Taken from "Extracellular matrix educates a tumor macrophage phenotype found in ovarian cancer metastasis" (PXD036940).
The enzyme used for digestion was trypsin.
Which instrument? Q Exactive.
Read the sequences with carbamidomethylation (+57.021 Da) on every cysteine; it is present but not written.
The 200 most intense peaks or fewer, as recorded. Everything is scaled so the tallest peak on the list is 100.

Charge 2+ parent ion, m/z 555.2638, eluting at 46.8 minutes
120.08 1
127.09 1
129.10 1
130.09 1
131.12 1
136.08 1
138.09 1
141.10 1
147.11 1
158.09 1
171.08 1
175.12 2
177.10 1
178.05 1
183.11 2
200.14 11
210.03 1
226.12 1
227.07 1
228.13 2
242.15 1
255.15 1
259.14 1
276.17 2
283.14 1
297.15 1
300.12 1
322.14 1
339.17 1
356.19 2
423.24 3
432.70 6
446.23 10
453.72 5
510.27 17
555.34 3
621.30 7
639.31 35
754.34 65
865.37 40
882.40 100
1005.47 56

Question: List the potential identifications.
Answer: NLQDESFTR, probability 0.99

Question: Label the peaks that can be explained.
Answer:
F immonium	120.08
y1-17	158.09
y1	175.12
a2	200.14
b2	228.13
LQ internal	242.15
y2-17	259.14
y2	276.17
b3-17	339.17
b3	356.19
y3	423.24
y7-18^2+	432.70
y4	510.27
y5-18	621.30
y5	639.31
y6	754.34
y7-17	865.37
y7	882.40

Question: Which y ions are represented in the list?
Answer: y1, y2, y3, y4, y5, y6 and y7.

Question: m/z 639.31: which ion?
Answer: Ion y5 is the peak at m/z 639.31: the last 5 residues (ESFTR), charge 1+.